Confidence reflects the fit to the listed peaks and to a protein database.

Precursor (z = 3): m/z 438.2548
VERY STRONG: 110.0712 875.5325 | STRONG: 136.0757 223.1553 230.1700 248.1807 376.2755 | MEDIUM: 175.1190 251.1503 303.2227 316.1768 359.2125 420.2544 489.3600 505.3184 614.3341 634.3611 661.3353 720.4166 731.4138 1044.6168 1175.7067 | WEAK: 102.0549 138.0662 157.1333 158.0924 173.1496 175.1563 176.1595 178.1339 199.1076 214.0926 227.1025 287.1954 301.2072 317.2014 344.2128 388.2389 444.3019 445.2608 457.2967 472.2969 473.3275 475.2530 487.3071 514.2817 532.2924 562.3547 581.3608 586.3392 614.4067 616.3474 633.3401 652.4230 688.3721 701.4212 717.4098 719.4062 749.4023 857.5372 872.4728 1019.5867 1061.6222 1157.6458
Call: [+229.1629]-SQSEYLK[+229.1629] (prob. 98%)
Chemical formula: C53[13C]8H99N11[15N]2O18; Monoisotopic mass: 1311.7440 Da; Precursor error: -1.1 ppm; Cleavages seen: 6 of 6; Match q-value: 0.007; From protein: Golgin subfamily A member 4 (GOLGA4, Q13439); Position in protein: 518-524; Species: Homo sapiens; Observed mass: 1311.743 Da
Annotation: 376.28 y1 +K[+229.1629], 489.36 y2 +L, 652.42 y3 +Y, 317.20 b1 +[+229.1629]-S, 445.26 b2 +Q, 532.29 b3 +S, 661.34 b4 +E, 514.28 b3-H2O, 633.34 a4, 102.05 immonium E, 136.08 immonium Y, 230.17 cleaved tag

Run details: Sample: Homo sapiens. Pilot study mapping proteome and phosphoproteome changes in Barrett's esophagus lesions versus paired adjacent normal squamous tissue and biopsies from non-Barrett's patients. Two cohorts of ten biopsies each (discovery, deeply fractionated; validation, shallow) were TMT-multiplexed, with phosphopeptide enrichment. The sample: material: esophageal biopsy; multiplexed: Barrett's esophagus, paired adjacent normal and non-Barrett's control biopsies. Cleaved with trypsin. These spectra were measured on Q Exactive HF-X. These are deconvoluted peaks, so an ion of higher charge, the precursor included, can appear at its 1+ m/z.